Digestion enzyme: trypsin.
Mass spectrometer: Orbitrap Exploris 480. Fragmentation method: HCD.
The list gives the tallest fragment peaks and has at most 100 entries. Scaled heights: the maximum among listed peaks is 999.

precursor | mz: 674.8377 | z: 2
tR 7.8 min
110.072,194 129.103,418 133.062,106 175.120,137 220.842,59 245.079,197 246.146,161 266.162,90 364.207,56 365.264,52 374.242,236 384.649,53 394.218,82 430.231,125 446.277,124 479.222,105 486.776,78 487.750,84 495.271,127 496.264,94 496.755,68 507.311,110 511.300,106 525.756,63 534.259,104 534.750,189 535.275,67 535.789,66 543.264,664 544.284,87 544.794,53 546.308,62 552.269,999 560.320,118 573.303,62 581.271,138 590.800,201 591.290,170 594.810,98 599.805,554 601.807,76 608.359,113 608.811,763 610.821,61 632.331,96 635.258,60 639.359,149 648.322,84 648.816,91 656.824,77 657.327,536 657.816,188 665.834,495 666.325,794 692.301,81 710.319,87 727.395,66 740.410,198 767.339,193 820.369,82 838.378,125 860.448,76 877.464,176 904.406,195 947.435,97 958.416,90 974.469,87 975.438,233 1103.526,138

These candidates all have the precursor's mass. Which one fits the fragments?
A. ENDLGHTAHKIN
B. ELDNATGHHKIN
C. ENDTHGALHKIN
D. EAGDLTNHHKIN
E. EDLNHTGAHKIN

The answer is EDLNHTGAHKIN, option E. Counting the matched b and y ions gives 11 for A, 11 for B, 9 for C, 9 for D and 16 for E.

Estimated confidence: 99%
Peak identities:
y1	133.062
y2	246.146
y3	374.242
y4	511.300
y6	639.359
y7	740.410
y8	877.464
y9++	496.264
b2	245.079
b6	710.319
b7	767.339
b8	838.378
b9	975.438
b10	1103.526
b10++	552.269
b11++	608.811
y8-NH3	860.448
y8-H2O++	430.231
y9-NH3++	487.750
y10-NH3++	544.284
y11-NH3++	601.807
b6-H2O	692.301
b8-H2O	820.369
b9-NH3	958.416
b9-H2O++	479.222
b10-H2O++	543.264
b11-H2O++	599.805
a9	947.435
parent-H2O++	665.834
parent-NH3++	666.325
HK internal	266.162
H immonium	110.072